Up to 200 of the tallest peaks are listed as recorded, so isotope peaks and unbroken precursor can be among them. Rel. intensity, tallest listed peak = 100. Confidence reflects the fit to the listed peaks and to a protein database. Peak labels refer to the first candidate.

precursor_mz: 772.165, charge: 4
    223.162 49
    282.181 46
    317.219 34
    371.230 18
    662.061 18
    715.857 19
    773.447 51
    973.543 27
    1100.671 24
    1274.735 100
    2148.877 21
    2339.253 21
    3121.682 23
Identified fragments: 282.181: b3-18 | 317.219: y3 | 371.230: b4 | 973.543: y19(2+) | 1100.671: y10 | 1274.735: y12
Proposed peptide: VSLANNGDQQLSDVVASISSTAEQIKILGK, probability 60%

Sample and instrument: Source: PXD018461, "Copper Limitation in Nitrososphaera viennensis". The sample is from Nitrososphaera viennensis EN76. Sample conditions: strain: EN76; material: cells; treatment: copper limitation (TETA chelator); time: 13 days; extract: TRIzol protein extract. Enzyme used for proteolysis: trypsin. Mass spectrometer used: Q Exactive Plus. Charge deconvolution was applied to those fragments whose charge was readable.